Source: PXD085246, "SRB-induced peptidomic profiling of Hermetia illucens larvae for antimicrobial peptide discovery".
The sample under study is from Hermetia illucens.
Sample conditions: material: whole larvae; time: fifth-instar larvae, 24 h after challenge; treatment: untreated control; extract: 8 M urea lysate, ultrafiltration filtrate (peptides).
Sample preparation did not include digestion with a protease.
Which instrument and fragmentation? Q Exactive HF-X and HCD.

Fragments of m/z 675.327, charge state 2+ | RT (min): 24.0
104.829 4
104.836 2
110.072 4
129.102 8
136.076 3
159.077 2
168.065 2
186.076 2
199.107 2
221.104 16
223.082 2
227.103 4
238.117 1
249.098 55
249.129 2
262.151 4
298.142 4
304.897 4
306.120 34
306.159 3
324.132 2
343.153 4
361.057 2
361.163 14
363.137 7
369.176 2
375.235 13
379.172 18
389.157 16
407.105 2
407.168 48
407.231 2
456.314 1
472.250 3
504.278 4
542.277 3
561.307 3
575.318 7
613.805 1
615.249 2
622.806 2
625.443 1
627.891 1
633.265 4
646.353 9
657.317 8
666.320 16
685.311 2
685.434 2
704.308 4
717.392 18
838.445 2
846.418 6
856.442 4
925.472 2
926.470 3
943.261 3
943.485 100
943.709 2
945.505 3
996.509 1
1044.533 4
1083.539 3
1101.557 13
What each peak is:
* 262.151 = y(2)
* 375.235 = y(3)
* 504.278 = y(4)
* 575.318 = y(5)
* 646.353 = y(6)
* 717.392 = y(7)
* 943.485 = y(9)
* 472.250 = y(9)^2
* 1044.533 = y(10)
* 1101.557 = y(11)
* 249.098 = b(2)
* 306.120 = b(3)
* 407.168 = b(4)
* 633.265 = b(6)
* 622.806 = b(12)^2
* 925.472 = y(9)-H2O
* 1083.539 = y(11)-H2O
* 542.277 = y(11)-H2O^2
* 389.157 = b(4)-H2O
* 615.249 = b(6)-H2O
* 613.805 = b(12)-H2O^2
* 221.104 = a(2)
* 379.172 = a(4)
* 666.320 = parent-H2O^2
* 159.077 = int(GT)
* 199.107 = int(TP)
* 227.103 = int(PE)
* 298.142 = int(PEA)
* 369.176 = int(PEAA)
* 110.072 = imm H
Plausible peptides:
1. (-17.03)-QHGTPEAAAEIRS - firm, 99%
Formula: C56H88N18O21 | Calculated monoisotopic mass: 1348.6371 Da | Backbone bonds with an ion: 10 of 12 | Measured neutral mass: 1348.639 Da